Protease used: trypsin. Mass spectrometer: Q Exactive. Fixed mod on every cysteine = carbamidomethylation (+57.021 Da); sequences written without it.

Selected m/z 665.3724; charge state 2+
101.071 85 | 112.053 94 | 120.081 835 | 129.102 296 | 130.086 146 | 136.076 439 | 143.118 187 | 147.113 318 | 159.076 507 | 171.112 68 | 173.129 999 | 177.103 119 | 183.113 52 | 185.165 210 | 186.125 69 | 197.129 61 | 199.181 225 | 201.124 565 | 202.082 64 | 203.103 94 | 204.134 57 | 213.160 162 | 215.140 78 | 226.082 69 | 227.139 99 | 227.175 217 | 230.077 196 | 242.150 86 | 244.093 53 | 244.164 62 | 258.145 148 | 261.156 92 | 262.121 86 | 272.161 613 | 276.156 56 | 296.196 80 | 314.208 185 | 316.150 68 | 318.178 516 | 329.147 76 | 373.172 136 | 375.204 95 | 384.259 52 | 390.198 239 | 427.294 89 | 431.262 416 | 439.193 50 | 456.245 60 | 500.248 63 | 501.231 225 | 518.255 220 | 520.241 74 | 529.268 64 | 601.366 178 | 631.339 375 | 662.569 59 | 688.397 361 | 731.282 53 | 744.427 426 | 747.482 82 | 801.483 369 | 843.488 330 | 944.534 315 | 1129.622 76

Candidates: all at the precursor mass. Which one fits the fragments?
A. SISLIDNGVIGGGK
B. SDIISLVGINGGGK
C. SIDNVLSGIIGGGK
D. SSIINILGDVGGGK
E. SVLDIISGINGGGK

C

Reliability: very strong
Fragment annotation:
a2 173.129
b2 201.124
y4 318.178
y5 431.262
y9 801.483
y8 688.397
y1 147.113
y1-H2O 129.102
y7 601.366
int(LSG) 258.145
y1-NH3 130.086
y3 261.156
int(DNV) 329.147
y12 1129.622
y2-H2O 186.125
b3 316.150
y2 204.134
b2-H2O 183.113
Likely interfering peptide: TGLLTVLLQNEK (2+), giving b2 159.076, b3 272.161, y2 276.156, y3 390.198, y4 518.255, y5 631.339, y6 744.427, y7 843.488